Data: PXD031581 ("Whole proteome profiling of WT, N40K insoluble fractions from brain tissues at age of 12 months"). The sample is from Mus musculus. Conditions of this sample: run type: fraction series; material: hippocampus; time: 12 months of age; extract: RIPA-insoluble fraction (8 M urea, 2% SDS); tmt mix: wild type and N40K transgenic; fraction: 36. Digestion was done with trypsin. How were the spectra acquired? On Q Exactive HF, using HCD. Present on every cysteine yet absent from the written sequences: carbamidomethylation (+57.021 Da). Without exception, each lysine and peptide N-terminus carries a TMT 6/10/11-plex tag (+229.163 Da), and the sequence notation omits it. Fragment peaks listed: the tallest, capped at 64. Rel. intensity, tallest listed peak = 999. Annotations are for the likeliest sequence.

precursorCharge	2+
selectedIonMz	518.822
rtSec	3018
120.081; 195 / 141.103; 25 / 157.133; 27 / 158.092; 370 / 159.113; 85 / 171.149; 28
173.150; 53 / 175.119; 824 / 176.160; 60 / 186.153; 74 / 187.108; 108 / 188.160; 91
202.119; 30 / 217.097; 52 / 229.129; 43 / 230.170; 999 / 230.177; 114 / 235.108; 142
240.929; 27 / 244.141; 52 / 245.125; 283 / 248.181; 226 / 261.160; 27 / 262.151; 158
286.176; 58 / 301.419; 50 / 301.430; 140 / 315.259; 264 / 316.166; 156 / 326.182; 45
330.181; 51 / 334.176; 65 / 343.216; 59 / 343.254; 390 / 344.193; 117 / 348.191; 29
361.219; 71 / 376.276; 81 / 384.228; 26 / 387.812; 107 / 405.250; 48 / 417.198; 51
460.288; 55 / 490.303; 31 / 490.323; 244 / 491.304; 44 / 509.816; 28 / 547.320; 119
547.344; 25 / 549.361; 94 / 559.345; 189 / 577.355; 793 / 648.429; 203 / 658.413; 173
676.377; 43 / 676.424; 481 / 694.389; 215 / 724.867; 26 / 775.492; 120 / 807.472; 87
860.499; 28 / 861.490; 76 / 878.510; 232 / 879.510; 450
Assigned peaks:
mz,ion
120.081,immonium F
158.092,y1-NH3
159.113,internal-SV-CO
175.119,y1
187.108,internal-SV
217.097,internal-FS-H2O
230.170,tag ion
235.108,internal-FS
244.141,y2-H2O
245.125,y2-NH3
262.151,y2
286.176,internal-SVV
315.259,a1
316.166,internal-FSV-H2O
334.176,internal-FSV
343.254,b1
344.193,y3-NH3
361.219,y3
460.288,y4
490.323,b2
509.816,prec-H2O²⁺
547.320,y5
549.361,a3
559.345,b3-H2O
577.355,b3
648.429,a4
658.413,b4-H2O
676.377,y6-H2O
676.424,b4
694.389,y6
775.492,b5
ID: LFSVVSR, confident, 99%
Modifications: only the fixed ones
Chemical formula: C45[13C]4H82N11[15N]O12
Monoisotopic mass: 1035.6280 Da
Protein: Transient receptor potential cation channel subfamily V member 2 (Trpv2, Q9WTR1)
Residues: 75-81
Observed mass: 1035.629 Da
Order not shown by the fragments: none